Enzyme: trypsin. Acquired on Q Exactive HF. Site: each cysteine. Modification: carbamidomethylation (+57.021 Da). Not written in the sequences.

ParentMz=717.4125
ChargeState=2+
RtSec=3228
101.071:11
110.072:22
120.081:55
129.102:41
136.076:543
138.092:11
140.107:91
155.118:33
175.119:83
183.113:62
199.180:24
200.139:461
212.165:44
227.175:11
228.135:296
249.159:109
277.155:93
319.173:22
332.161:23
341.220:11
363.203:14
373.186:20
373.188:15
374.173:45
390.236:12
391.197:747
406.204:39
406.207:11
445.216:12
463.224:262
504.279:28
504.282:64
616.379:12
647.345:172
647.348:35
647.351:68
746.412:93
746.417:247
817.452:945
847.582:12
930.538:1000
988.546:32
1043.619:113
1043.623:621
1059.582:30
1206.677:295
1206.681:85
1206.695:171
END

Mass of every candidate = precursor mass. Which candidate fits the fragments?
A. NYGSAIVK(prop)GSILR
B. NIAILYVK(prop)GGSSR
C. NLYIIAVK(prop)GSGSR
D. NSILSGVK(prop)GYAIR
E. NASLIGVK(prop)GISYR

NLYIIAVK(prop)GSGSR (C). Ion matches (b and y): 1 for A, 7 for B, 13 for C, 1 for D and 1 for E.

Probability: 0.90
Matched peaks: y9 = 930.538 | y8 = 817.452 | b3 = 391.197 | imm Y = 136.076 | a2 = 200.139 | b2 = 228.135 | y5 = 463.224 | y7 = 746.417 | y10 = 1043.619 | int(LY-CO) = 249.159 | int(LY) = 277.155 | y11 = 1206.681 | y1 = 175.119 | b4 = 504.282 | b3-NH3 = 374.173 | y4 = 406.204 | y6 = 647.348 | int(II-CO) = 199.180 | y3 = 319.173 | b3-H2O = 373.188 | a3 = 363.203 | y5-H2O = 445.216 | int(LYI) = 390.236 | int(VK(prop)G) = 341.220 | int(II) = 227.175